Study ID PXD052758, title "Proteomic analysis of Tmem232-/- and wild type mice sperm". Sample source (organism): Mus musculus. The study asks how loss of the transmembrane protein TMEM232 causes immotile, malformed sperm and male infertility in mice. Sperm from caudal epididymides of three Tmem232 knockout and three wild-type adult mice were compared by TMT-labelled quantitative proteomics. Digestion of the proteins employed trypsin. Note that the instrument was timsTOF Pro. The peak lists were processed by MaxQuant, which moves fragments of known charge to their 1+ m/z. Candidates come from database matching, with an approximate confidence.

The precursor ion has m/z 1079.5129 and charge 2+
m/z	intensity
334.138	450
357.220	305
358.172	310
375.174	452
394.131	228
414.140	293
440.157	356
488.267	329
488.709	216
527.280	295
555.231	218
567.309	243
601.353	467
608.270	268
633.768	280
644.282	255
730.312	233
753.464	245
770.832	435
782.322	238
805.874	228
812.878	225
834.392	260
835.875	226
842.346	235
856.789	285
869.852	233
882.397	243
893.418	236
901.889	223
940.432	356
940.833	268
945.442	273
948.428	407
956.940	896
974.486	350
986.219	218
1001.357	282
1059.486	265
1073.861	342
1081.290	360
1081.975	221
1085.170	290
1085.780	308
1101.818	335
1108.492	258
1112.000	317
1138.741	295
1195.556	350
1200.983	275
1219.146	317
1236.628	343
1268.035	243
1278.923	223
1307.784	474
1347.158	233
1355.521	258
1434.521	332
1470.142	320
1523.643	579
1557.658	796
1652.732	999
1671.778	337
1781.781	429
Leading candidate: EENLSMHQMLDQTLLELN, 35%
Annotation: y4+ at 488.267, b5-H2O+ at 555.231, y5+ at 601.353, b14++ at 835.875, b16-NH3++ at 948.428, b16++ at 956.940, b13+ at 1557.658, b14-H2O+ at 1652.732